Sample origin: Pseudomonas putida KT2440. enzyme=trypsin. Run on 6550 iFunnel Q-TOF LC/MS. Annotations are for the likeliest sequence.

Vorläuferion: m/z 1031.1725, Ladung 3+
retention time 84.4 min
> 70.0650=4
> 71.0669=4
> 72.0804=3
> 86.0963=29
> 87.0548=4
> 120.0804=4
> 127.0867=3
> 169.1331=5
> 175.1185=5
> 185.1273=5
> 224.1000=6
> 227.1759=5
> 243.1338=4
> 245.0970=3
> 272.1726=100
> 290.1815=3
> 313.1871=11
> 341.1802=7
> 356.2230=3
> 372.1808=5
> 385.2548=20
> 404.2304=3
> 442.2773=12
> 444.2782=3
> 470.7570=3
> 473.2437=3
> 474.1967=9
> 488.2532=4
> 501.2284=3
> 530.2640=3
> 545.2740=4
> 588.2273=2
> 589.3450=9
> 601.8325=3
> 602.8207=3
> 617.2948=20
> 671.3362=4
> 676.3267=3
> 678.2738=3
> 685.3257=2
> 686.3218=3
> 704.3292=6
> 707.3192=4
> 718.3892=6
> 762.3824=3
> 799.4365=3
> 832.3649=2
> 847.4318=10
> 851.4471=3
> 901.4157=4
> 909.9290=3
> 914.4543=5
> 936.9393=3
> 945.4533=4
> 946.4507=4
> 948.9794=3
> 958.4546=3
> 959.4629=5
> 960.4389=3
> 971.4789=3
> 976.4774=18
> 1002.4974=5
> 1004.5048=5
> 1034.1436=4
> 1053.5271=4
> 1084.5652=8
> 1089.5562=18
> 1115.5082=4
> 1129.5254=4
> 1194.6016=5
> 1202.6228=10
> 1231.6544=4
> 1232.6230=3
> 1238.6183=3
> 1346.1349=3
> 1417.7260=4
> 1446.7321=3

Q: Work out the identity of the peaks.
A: y_1+ +R 175.1185 | y_2+ +P 272.1726 | y_3+ +I 385.2548 | y_4+ +G 442.2773 | y_5+ +F 589.3450 | y_6+ +E 718.3892 | y_7+ +E 847.4318 | y_8+ +E 976.4774 | y_9+ +L 1089.5562 | y_9++ 545.2740 | y_10+ +I 1202.6228 | y_10++ 601.8325 | y_18++ 1004.5048 | y_22++ 1194.6016 | b_4+ 341.1802 | b_5+ +F 488.2532 | b_6+ +E 617.2948 | b_7+ +S 704.3292 | b_9+ +PL 914.4543 | b_10+ +G 971.4789 | b_11+ +L 1084.5652 | b_12+ +F 1231.6544 | y_8-H2O+ 958.4546 | y_8-NH3+ 959.4629 | b_3-H2O+ 224.1000 | b_7-H2O+ 686.3218 | a_4+ 313.1871 | a_7+ 676.3267 | int(AI) 185.1273 | int(IL) 227.1759 | int(LE) 243.1338 | imm(P) 70.0650 | imm(V) 72.0804 | imm(L/I) 86.0963 | imm(N) 87.0548 | imm(F) 120.0804

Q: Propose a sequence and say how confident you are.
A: GSPVFESPLGLFNATEDGAILEEEFGIPR
Estimated confidence: 0.99

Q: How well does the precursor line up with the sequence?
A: m/z (calc) = 1031.1801; error = -7.4 ppm.

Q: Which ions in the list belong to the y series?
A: y1, y2, y3, y4, y5, y6, y7, y8, y9, y10, y18 and y22.

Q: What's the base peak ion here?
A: m/z 272.1726 represents y_2+, namely the last 2 residues (PR), charge 1+.